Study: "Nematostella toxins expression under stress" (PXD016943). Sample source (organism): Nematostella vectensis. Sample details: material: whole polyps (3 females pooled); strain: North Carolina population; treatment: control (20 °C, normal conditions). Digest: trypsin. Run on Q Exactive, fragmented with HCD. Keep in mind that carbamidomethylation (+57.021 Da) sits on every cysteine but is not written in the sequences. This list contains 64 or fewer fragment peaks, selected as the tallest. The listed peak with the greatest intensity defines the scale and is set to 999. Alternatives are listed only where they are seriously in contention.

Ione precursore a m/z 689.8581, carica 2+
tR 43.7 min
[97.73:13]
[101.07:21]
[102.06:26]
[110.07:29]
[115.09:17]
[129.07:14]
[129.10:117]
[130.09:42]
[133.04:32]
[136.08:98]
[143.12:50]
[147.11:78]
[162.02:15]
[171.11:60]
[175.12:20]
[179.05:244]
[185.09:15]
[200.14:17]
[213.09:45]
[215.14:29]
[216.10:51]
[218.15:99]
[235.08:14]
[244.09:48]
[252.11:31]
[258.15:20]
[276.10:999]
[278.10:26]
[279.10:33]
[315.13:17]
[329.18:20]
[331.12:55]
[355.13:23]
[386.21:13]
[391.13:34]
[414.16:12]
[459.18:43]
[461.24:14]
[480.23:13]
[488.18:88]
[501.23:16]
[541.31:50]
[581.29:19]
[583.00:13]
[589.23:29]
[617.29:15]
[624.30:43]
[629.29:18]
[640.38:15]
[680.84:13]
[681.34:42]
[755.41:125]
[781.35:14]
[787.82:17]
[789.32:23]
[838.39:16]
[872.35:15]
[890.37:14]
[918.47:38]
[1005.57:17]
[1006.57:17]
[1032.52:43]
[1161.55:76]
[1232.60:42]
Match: RLVGDVDYNEAK (99%)
Formula: C59H95N17O21 | Mass error: +9.3 ppm | Matched intensity: 31% | Bonds covered: 7 of 11 | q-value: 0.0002 | Protein: C-1-tetrahydrofolate synthase, cytoplasmic (NEMVEDRAFT_v1g158170, A7RG51) | Taxon: Nematostella vectensis | Observed mass: 1377.702 Da | Order not fixed by the main ion series: R1-D5
Peaks accounted for: b7 = 755.41 | y1-H2O = 129.10 | y2 = 218.15 | imm. Y = 136.08 | y1 = 147.11 | b10 = 1161.55 | b5 = 541.31 | b9 = 1032.52 | y5 = 624.30 | y1-NH3 = 130.09 | b11 = 1232.60 | parent-NH3++ = 681.34 | b8 = 918.47 | imm. E = 102.06 | y3-H2O = 329.18 | b10++ = 581.29 | y2-H2O = 200.14 | int NEA = 315.13 | y7 = 838.39 | b6 = 640.38 | y4 = 461.24 | parent-H2O++ = 680.84